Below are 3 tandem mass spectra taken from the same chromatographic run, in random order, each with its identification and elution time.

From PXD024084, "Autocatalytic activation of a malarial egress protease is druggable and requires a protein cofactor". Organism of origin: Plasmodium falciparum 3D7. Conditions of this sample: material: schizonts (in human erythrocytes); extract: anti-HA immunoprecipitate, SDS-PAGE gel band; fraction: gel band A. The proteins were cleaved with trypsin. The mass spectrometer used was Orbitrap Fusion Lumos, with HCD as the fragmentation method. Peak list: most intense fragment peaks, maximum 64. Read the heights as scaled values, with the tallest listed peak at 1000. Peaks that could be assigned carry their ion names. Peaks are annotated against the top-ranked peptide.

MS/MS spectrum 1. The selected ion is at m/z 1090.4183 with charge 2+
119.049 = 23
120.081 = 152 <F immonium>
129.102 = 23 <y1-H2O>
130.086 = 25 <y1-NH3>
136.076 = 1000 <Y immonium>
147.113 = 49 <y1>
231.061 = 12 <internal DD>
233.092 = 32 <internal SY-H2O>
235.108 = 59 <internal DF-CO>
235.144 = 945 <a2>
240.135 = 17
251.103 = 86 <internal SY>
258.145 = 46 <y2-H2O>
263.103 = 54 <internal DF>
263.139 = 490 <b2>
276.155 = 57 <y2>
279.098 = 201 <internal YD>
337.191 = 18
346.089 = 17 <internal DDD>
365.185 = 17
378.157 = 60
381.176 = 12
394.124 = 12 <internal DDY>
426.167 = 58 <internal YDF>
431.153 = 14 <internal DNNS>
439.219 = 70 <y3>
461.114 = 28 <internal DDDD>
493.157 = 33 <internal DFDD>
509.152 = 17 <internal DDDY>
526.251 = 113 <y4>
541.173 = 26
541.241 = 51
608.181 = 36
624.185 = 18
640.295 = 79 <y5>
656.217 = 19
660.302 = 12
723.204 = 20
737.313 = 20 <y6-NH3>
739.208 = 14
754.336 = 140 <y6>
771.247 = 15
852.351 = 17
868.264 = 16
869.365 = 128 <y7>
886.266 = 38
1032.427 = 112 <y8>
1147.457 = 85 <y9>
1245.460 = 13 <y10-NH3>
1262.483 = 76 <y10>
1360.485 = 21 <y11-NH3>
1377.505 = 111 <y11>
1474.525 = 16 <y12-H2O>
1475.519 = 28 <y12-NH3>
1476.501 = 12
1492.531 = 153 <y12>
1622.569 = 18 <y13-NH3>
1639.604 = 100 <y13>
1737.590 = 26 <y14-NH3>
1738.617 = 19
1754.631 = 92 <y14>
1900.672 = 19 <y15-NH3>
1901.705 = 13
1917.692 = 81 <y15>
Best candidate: YVYDFDDDDYDNNSYEK - 99%
tR = 58.6 min

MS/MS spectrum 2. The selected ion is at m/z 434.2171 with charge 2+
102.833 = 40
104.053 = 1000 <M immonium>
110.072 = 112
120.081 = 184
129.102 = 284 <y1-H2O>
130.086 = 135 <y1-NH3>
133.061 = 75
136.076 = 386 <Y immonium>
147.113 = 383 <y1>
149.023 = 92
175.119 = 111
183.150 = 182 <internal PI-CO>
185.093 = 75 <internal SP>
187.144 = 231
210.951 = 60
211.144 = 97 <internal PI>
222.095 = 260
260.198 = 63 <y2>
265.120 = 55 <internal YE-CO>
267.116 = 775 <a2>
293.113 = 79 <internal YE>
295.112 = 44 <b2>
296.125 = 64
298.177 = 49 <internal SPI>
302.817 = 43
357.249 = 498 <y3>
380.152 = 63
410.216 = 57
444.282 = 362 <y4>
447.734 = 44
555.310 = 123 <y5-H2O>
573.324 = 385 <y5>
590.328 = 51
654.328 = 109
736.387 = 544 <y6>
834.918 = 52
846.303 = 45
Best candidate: MYESPIK - 99%
tR = 31.3 min

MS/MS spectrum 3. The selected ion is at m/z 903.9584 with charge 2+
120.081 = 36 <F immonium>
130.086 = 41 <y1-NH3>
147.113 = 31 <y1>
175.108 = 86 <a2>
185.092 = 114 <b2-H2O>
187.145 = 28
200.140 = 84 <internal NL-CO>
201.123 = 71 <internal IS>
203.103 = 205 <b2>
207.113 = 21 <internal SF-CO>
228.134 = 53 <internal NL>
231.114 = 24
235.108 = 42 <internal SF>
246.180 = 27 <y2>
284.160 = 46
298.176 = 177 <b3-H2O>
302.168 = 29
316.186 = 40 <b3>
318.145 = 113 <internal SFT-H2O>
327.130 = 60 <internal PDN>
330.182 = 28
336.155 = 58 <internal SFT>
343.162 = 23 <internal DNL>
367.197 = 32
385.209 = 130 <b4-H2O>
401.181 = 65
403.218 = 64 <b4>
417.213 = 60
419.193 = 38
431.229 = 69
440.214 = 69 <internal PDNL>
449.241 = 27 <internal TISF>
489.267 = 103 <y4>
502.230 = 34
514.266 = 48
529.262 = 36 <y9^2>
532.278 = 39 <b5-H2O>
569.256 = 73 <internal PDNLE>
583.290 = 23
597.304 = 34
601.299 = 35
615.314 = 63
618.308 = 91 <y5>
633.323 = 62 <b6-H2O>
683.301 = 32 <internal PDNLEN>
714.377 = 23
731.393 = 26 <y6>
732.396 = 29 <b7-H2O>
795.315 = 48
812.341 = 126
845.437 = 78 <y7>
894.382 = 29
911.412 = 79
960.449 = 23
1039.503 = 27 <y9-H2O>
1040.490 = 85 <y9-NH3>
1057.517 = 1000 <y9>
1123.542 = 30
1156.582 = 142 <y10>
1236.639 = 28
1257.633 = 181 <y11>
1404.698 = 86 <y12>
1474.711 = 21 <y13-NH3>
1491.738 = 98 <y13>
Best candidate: TTISFTVPDNLENEVK - 99%
tR = 65.5 min